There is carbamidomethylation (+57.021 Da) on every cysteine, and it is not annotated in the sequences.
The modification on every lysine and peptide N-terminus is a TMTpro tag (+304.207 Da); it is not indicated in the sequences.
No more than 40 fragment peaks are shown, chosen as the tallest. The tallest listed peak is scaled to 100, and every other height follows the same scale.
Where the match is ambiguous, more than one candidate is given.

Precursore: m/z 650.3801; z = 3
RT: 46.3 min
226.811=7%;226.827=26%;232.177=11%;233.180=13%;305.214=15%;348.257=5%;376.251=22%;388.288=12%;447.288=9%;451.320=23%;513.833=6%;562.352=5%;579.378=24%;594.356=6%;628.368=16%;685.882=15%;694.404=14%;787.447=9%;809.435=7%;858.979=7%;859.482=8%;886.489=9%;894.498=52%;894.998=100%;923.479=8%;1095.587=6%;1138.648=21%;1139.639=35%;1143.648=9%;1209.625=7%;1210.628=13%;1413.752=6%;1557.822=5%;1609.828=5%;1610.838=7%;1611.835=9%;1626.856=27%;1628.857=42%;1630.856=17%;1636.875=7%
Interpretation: AAFKNDDQK (high, 99%)
Mods: only the fixed ones; Molecular formula: C68[13C]21H144N16[15N]6O25; Calculated mass: 1948.1200 Da; Mass error: -0.8 ppm; Cleavages seen: 8 of 8; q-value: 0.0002; Neutral mass: 1948.118 Da; Order taken from the database: none
Annotated peaks: 305.214 = whole tag; 348.257 = a1; 376.251 = b1; 447.288 = b2; 451.320 = y1; 513.833 = b4++; 562.352 = y2-NH3; 579.378 = y2; 594.356 = b3; 628.368 = b6++; 685.882 = b7++; 694.404 = y3; 787.447 = y8++; 809.435 = y4; 923.479 = y5

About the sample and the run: Enzyme: trypsin. Source instrument: Orbitrap Fusion Lumos.